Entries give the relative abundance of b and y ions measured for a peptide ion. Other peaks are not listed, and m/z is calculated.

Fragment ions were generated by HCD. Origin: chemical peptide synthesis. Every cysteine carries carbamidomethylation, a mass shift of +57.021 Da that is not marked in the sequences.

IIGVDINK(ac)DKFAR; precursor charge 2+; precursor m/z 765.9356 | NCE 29
-----
175.119  5 y1,
227.175  25 b2,
246.156  5 y2,
284.197  27 b3,
383.265  5 b4,
393.224  6 y3,
460.751  5 y7^2,
498.292  12 b5,
517.293  12 y8^2,
521.319  16 y4,
574.807  18 y9^2,
611.376  1 b6,
624.341  16 y10^2,
636.346  8 y5,
652.852  100 y11^2,
709.394  54 y12^2,
725.419  1 b7,
806.452  10 y6,
920.495  33 y7,
1010.552  1 b9,
1033.579  25 y8,
1148.606  58 y9,
1247.674  5 y10,
1304.696  71 y11,
1356.752  1 b12,
1417.780  1 y12
-----

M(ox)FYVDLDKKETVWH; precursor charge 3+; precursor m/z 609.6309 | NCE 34
-----
156.077  100 y1,
295.111  19 b2,
342.156  32 y2,
400.208  5 y6^2,
441.224  5 y3,
458.174  16 b3,
464.256  18 y7^2,
521.769  4 y8^2,
542.272  7 y4,
578.311  10 y9^2,
635.825  15 y10^2,
671.315  12 y5,
685.359  17 y11^2,
766.891  13 y12^2,
799.410  11 y6,
840.425  4 y13^2,
927.505  4 y7,
1042.532  4 y8,
1155.616  2 y9,
1270.643  3 y10
-----

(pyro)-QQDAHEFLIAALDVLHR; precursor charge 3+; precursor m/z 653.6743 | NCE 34
-----
175.119  18 y1,
213.135  1 y3^2,
240.098  4 b2,
262.669  4 y4^2,
312.178  15 y2,
320.182  5 y5^2,
355.125  4 b3,
376.724  13 y6^2,
412.243  7 y7^2,
420.170  3 b7^2,
425.262  27 y3,
447.761  7 y8^2,
476.712  6 b8^2,
504.303  2 y9^2,
524.330  42 y4,
533.254  8 b9^2,
563.221  13 b5,
568.772  5 b10^2,
604.291  1 b11^2,
639.357  82 y5,
692.263  34 b6,
752.441  47 y6,
767.430  1 y13^2,
823.478  47 y7,
839.332  72 b7,
894.516  56 y8,
952.416  100 b8,
1007.600  9 y9,
1065.500  33 b9,
1136.537  19 b10,
1207.574  10 b11,
1435.685  2 b13
-----

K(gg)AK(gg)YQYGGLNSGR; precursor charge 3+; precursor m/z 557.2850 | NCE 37
-----
175.119  7 y1,
232.140  4 y2,
278.664  1 b3^2,
314.182  10 b2,
319.172  10 y3,
360.195  3 b4^2,
433.215  36 y4,
534.267  4 b7^2,
546.299  11 y5,
556.320  13 b3,
603.321  34 y6,
660.342  100 y7,
719.383  6 b4,
823.406  47 y8,
847.442  5 b5,
951.464  5 y9,
1114.528  3 y10
-----

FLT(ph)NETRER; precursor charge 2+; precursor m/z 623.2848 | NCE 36
-----
175.119  100 y1,
261.160  29 b2,
281.159  30 y4^2,
304.162  22 y2,
345.680  10 y5^2,
402.702  84 y6^2,
460.263  7 y3,
561.310  34 y4,
690.353  14 y5,
804.396  27 y6
-----

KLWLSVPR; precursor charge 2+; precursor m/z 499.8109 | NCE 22
-----
175.119  1 y1,
242.186  28 b2,
272.172  9 y2,
371.240  5 y3,
379.221  4 y6^2,
428.266  13 b3,
435.763  4 y7^2,
458.272  36 y4,
541.350  15 b4,
571.356  36 y5,
628.382  3 b5,
727.450  5 b6,
757.436  100 y6,
870.520  60 y7
-----

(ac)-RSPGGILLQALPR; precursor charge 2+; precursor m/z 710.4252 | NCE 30
-----
175.119  27 y1,
199.119  100 b1,
272.172  64 y2,
286.151  94 b2,
362.211  10 b7^2,
385.256  19 y3,
418.753  40 b8^2,
440.225  4 b4,
456.293  24 y4,
482.782  15 b9^2,
518.301  40 b10^2,
567.853  63 y11^2,
574.843  4 b11^2,
584.352  28 y5,
610.331  11 b6,
611.369  23 y12^2,
697.436  41 y6,
723.415  31 b7,
810.520  41 y7,
836.499  17 b8,
923.604  7 y8,
964.557  9 b9,
980.625  11 y9,
1035.595  31 b10,
1037.647  18 y10,
1134.699  88 y11,
1148.679  56 b11,
1221.731  64 y12,
1245.731  11 b12
-----

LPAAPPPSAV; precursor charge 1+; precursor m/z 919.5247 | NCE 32
-----
211.144  2 b2,
282.181  3 b3,
353.218  4 b4,
373.208  9 y4,
450.271  2 b5,
470.261  43 y5,
547.324  2 b6,
567.314  100 y6,
638.351  4 y7,
802.446  1 b9
-----

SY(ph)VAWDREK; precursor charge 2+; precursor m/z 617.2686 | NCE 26
-----
147.113  17 y1,
276.155  45 y2,
331.069  100 b2,
367.185  1 y5^2,
402.704  1 y6^2,
430.137  71 b3,
432.257  38 y3,
452.238  19 y7^2,
501.174  50 b4,
544.216  2 b8^2,
547.283  42 y4,
573.753  12 y8^2,
687.254  10 b5,
733.363  68 y5,
802.281  10 b6,
804.400  77 y6,
903.468  49 y7,
958.382  6 b7,
1087.424  15 b8
-----